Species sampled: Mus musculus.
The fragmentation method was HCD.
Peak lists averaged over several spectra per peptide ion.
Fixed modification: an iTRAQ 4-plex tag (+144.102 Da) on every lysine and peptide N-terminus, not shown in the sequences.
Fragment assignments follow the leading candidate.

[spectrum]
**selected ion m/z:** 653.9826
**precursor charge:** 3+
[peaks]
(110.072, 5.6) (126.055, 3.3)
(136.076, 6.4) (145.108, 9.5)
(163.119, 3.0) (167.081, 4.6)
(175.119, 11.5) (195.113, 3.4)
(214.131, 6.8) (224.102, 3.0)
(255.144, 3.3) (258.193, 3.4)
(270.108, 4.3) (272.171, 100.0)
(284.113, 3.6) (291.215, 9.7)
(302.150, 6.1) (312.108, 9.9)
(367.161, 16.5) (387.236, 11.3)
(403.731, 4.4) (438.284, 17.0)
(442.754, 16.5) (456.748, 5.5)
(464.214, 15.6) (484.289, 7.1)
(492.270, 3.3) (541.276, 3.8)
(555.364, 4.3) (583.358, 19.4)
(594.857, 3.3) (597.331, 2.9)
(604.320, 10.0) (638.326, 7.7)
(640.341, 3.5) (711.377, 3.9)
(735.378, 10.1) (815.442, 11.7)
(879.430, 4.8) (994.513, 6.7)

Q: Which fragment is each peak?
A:
- y1 +R, 175.119
- y2 +P, 272.171
- y5 +PGD, 541.276
- y6 +P, 638.326
- y7 +P, 735.378
- y9 +GS, 879.430
- b1 +L, 258.193
- b2 +E, 387.236
- b3 +P, 484.289
- b4 +V, 583.358
- y2-NH3, 255.144
- b6-H3PO4, 815.442
- a4, 555.364
- int(PP), 195.113
- int(PGD), 270.108
- int(PPGD), 367.161
- int(PPPGD), 464.214
- imm(Y), 136.076
- whole tag, 145.108

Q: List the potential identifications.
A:
#1 LEPVYS[Phospho]PAGSPPPGDPR, very strong, 98%

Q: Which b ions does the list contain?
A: b1, b2, b3 and b4.

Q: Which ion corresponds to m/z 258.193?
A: m/z 258.193 corresponds to b1, i.e. the first residue (L), charge 1+.

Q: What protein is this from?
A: Ribosomal protein S6 kinase alpha-4 (Rps6ka4, Q9Z2B9), residues 338 to 354.